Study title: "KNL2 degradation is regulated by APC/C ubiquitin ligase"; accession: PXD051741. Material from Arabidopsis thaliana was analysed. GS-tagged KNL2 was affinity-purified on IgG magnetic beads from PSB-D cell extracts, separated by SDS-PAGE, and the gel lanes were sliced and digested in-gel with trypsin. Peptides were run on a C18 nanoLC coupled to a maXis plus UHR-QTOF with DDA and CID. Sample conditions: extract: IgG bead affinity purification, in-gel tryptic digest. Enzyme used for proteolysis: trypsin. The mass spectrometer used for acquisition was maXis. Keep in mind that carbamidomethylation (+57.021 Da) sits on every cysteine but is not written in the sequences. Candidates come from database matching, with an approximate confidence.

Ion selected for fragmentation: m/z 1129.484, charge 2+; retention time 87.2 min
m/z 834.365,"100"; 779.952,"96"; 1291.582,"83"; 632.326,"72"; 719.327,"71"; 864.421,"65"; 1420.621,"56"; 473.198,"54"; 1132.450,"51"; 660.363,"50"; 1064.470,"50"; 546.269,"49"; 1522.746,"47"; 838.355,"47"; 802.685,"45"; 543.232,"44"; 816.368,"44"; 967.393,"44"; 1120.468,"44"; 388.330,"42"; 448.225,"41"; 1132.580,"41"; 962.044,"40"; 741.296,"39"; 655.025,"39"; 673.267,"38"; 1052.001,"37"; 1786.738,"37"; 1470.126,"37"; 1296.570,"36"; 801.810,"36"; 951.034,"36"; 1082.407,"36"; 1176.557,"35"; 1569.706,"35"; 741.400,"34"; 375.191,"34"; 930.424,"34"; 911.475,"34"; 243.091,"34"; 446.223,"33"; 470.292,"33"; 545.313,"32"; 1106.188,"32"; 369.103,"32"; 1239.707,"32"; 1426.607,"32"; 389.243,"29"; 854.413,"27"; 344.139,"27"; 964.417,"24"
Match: [+26.0157]-TDVMSMFEDLTQDDQDSVR
How sure: speculative, 25%
Precursor neutral mass: 2256.953 Da
Peaks accounted for:
* 719.327 = y(6)
* 834.365 = y(7)
* 1176.557 = y(10)
* 1291.582 = y(11)
* 1420.621 = y(12)
* 473.198 = b(4)
* 838.355 = b(7)
* 967.393 = b(8)
* 1082.407 = b(9)
* 1296.570 = b(11)
* 673.267 = b(6)-H2O
* 1120.468 = p-H2O^2